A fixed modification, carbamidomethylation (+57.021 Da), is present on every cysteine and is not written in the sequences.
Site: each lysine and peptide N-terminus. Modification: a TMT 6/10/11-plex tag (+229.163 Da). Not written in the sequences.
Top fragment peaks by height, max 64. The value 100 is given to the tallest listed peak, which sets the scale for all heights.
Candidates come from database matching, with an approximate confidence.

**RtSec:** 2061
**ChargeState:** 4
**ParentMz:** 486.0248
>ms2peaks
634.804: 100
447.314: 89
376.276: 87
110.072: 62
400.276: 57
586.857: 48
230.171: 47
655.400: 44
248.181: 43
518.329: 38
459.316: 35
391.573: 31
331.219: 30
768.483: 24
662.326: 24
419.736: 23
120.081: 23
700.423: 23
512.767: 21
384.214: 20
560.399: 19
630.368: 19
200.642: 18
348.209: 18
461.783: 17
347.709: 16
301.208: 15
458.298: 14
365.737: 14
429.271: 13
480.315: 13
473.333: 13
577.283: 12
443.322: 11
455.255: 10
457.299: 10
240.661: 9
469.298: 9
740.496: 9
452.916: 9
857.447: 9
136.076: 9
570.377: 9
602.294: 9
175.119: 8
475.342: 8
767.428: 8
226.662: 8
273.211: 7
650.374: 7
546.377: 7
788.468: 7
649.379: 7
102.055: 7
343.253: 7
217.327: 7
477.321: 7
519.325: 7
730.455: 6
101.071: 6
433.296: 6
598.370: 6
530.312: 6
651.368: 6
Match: TAVEHAADEDILAK
Probability correct: 99%
Could also be: n/a
Modified residues: only the fixed ones
Molecular formula: C79[13C]8H143N19[15N]2O28
Mass error: +4.1 ppm
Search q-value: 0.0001
Observed mass: 1940.070 Da
Explained peaks: 376.276 is y1, 447.314 is y2, 560.399 is y3, 331.219 is b1, 630.368 is b4, 767.428 is b5, 384.214 is b5^2, 419.736 is b6^2, 455.255 is b7^2, 512.767 is b8^2, 634.804 is b10^2, 473.333 is a3, 102.055 is imm. E, 110.072 is imm. H, 230.171 is cleaved tag

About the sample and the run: This sample is of Rattus norvegicus origin. Conditions of this sample: material: adenohypophysis; multiplexed conditions: negative control and GnRH (gonadorelin) treated. The digest was prepared with trypsin. Spectra from Q Exactive HF, fragmentation method HCD.